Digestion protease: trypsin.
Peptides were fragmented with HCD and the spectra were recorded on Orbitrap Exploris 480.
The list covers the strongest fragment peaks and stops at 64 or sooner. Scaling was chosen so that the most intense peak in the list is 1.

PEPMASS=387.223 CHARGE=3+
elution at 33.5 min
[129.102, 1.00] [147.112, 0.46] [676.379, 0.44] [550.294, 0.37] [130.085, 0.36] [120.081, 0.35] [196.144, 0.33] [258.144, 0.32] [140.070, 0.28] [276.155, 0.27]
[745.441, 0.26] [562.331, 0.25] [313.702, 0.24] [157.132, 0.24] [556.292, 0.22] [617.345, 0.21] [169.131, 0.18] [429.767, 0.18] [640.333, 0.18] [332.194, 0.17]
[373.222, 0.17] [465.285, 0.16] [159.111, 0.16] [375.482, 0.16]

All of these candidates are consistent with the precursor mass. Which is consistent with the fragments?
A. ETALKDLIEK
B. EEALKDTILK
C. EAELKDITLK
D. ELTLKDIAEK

(A)
Tally of matched b and y ions: 7 for A, 1 for B, 1 for C and 2 for D.

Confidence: 99%
Peaks accounted for: 129.102 (y1-H2O); 147.112 (y1); 130.085 (y1-NH3); 258.144 (y2-H2O); 276.155 (y2); 745.441 (y6); 617.345 (y5); 429.767 (y7^2); 640.333 (b6-H2O); 373.222 (y6^2); 465.285 (y8^2)